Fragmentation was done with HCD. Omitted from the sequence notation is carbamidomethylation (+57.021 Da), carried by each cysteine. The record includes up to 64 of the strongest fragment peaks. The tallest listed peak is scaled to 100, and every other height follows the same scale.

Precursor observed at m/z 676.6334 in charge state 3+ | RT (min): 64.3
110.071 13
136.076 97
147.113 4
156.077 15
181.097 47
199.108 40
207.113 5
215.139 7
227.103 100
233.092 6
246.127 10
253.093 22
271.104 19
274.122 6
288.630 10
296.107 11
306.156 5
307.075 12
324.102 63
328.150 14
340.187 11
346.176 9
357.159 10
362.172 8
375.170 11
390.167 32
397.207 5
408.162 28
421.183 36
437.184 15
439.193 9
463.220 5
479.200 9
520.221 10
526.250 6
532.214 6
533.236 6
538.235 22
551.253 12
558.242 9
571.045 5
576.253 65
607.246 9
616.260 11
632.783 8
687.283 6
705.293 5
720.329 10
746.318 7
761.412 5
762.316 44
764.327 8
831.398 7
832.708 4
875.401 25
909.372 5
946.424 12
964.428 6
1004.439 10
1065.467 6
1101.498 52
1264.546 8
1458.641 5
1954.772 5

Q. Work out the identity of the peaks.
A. 156.08 is y1 +H, 271.10 is y2 +N(deam), 408.16 is y3 +H, 479.20 is y4 +A, 576.25 is y5 +P, 288.63 is y5++, 705.29 is y6 +E, 762.32 is y7 +G, 875.40 is y8 +L, 1004.44 is y9 +E, 1101.50 is y10 +P, 551.25 is y10++, 632.78 is y11++ +Y, 324.10 is b2 +YC, 437.18 is b3 +L, 538.24 is b4 +T, 764.33 is b6 +PE, 253.09 is y2-H2O, 687.28 is y6-H2O, 520.22 is b4-H2O, 746.32 is b6-H2O, 296.11 is a2, 181.10 is internal TP-H2O, 199.11 is internal TP, 215.14 is internal LT, 227.10 is internal PE, 246.13 is internal CL-CO, 274.12 is internal CL, 306.16 is internal PAH, 328.15 is internal TPE, 340.19 is internal PEL, 357.16 is internal CLT-H2O, 375.17 is internal CLT, 390.17 is internal PEY, 397.21 is internal PELG, 421.18 is internal PAHN(deam), 526.25 is internal PELGE, 616.26 is internal PEYPE, 110.07 is imm. H, 136.08 is imm. Y

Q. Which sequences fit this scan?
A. YCLTPEYPELGEPAHN(deam)H
Chance of being right: 0.99